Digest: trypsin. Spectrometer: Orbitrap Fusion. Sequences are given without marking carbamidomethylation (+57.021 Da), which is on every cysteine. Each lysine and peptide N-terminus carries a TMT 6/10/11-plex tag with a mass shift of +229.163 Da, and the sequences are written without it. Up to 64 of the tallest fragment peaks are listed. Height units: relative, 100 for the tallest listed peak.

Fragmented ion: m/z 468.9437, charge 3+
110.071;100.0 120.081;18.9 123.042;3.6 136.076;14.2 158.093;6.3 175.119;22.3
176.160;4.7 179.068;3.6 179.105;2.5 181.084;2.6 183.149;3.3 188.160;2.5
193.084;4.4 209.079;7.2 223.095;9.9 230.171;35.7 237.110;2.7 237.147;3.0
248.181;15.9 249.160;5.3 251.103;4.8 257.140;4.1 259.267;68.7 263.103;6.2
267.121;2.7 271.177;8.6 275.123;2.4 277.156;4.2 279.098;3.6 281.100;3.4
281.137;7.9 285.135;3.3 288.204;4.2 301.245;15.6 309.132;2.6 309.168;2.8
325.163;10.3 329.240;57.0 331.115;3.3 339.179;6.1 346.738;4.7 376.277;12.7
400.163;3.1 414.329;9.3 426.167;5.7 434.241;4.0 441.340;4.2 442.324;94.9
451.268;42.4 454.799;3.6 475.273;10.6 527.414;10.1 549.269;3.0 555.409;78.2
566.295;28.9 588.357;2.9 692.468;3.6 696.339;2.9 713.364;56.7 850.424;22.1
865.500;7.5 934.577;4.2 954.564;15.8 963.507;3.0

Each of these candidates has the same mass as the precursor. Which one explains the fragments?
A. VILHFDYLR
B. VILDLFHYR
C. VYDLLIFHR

Choose A, VILHFDYLR. Count of matched b and y ions: 13 for A, 6 for B and 2 for C.

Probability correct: 0.99
Annotated peaks: 110.071 immonium H; 120.081 immonium F; 136.076 immonium Y; 158.093 y1-NH3; 175.119 y1; 230.171 intact tag; 249.160 internal YL-CO; 251.103 internal DY-CO; 257.140 internal HF-CO; 263.103 internal FD; 271.177 y2-NH3; 277.156 internal YL; 279.098 internal DY; 285.135 internal HF; 288.204 y2; 301.245 a1; 329.240 b1; 346.738 b4^2; 400.163 internal HFD; 414.329 a2; 426.167 internal FDY; 434.241 y3-NH3; 442.324 b2; 451.268 y3; 527.414 a3; 549.269 y4-NH3; 555.409 b3; 566.295 y4; 692.468 b4; 696.339 y5-NH3; 713.364 y5; 850.424 y6; 954.564 b6; 963.507 y7